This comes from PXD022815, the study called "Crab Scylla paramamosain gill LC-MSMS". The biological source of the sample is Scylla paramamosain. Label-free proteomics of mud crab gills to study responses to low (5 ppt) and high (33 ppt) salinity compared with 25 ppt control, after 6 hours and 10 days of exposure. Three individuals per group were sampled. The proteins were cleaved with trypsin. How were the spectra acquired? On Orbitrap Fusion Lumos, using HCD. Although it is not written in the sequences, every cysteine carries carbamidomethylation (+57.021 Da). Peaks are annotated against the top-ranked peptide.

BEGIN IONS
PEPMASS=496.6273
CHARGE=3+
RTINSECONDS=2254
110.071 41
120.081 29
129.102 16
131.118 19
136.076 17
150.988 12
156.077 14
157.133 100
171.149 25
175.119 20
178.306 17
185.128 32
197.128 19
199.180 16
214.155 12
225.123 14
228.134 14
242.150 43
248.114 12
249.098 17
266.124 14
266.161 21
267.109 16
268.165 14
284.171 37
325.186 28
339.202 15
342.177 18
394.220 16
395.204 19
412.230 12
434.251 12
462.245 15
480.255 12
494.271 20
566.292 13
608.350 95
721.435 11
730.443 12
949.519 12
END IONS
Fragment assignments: 157.133 a2; 608.350 y5; 242.150 LQ internal; 110.071 imm H; 284.171 y2; 185.128 b2; 325.186 NLP internal; 266.161 y2-H2O; 494.271 y4-NH3; 197.128 PV internal; 395.204 y3-NH3; 342.177 LNN internal; 129.102 y1-H2O; 394.220 y3-H2O; 462.245 PVQH internal; 228.134 LN internal; 266.124 QH internal; 412.230 y3; 214.155 LQ-CO internal; 949.519 y8; 721.435 y6
Shortlist:
1) AILQLNNLPVQHK, 99%
PTMs: none | Calculated mass: 1486.8620 Da | Share of listed intensity explained: 66% | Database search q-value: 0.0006 | Precursor neutral mass: 1486.860 Da | Order taken from the database: A1-I2, L3-L5, P9-V10, H12-K13